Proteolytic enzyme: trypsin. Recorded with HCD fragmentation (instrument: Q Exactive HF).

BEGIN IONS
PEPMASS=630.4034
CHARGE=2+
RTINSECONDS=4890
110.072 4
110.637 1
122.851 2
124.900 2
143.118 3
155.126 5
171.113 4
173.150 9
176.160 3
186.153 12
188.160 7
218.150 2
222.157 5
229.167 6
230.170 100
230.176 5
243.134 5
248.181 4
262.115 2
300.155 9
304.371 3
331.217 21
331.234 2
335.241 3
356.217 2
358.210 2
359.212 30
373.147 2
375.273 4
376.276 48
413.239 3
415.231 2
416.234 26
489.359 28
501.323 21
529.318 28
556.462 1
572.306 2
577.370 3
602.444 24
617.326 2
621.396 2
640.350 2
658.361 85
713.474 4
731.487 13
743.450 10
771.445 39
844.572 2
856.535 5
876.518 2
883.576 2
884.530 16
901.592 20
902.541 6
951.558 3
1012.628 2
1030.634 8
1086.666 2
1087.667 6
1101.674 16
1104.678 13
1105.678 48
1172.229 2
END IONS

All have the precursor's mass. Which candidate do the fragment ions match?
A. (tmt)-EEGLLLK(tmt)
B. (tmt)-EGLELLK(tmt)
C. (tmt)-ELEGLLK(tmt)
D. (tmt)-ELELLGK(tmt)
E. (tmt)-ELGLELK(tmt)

Answer: B ((tmt)-EGLELLK(tmt)). Tally of matched b and y ions: 8 for A, 12 for B, 8 for C, 4 for D and 8 for E.

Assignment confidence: 0.95
What each peak is:
| m/z | ion |
|---|---|
| 143.118 | internal GL-CO |
| 171.113 | internal GL |
| 230.170 | whole tag |
| 243.134 | internal LE |
| 300.155 | internal GLE |
| 331.217 | a1 |
| 356.217 | internal LEL |
| 359.212 | b1 |
| 376.276 | y1 |
| 413.239 | internal GLEL |
| 416.234 | b2 |
| 489.359 | y2 |
| 501.323 | a3 |
| 529.318 | b3 |
| 602.444 | y3 |
| 621.396 | parent-H2O++ |
| 640.350 | b4-H2O |
| 658.361 | b4 |
| 713.474 | y4-H2O |
| 731.487 | y4 |
| 743.450 | a5 |
| 771.445 | b5 |
| 844.572 | y5 |
| 856.535 | a6 |
| 883.576 | y6-H2O |
| 884.530 | b6 |
| 901.592 | y6 |